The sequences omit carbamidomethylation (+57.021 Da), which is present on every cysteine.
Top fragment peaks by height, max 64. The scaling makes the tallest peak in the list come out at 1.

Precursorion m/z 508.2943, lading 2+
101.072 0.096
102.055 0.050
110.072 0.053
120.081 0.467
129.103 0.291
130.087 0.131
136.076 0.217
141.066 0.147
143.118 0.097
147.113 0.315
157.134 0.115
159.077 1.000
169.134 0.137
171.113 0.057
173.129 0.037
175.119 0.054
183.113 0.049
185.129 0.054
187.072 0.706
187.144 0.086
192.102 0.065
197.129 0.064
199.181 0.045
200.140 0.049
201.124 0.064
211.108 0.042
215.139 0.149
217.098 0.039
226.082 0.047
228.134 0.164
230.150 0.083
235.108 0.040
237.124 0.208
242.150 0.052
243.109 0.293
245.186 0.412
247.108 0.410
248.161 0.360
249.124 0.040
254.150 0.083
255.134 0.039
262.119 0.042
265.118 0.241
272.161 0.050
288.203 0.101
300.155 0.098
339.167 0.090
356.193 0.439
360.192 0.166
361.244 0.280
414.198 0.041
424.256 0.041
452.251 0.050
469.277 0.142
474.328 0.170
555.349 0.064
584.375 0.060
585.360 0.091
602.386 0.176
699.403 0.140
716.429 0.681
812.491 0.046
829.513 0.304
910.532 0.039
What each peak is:
mz,ion
147.113,y1
248.161,y2
361.244,y3
474.328,y4
602.386,y5
716.429,y6
829.513,y7
187.072,b2
300.155,b3
414.198,b4
129.103,y1-H2O
130.087,y1-NH3
230.150,y2-H2O
584.375,y5-H2O
585.360,y5-NH3
699.403,y6-NH3
812.491,y7-NH3
159.077,a2
272.161,a3
157.134,internal AL-CO
185.129,internal AL
187.144,internal LT-CO
197.129,internal LT-H2O
200.140,internal LN-CO
215.139,internal LT
228.134,internal LN
242.150,internal QL
243.109,internal NQ
356.193,internal LNQ
469.277,internal LNQL
101.072,Q immonium
Possible sequences: {"DALNQLLTK": "very strong"}
Elemental formula: C44H78N12O15
Calculated monoisotopic mass: 1014.5710 Da
Mass error: +3.0 ppm
Intensity explained: 64%
Backbone bonds with an ion: 7 of 8
Protein match: Talin-2-like (LOC116304195, A0A6P8IU60)
Protein positions: 798-806
Observed mass: 1014.574 Da
Stretches of unproven order: D1-A2

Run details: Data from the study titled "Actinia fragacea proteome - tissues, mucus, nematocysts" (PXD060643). The sample is from Actinia fragacea. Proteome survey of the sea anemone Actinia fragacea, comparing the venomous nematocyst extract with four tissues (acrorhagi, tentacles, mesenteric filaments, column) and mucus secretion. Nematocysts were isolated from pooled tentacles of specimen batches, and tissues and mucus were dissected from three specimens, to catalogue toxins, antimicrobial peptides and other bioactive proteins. Sample conditions: extract: SDT buffer protein extract, trypsin digest. The proteins had been digested by trypsin. Instrument: Q Exactive HF, HCD.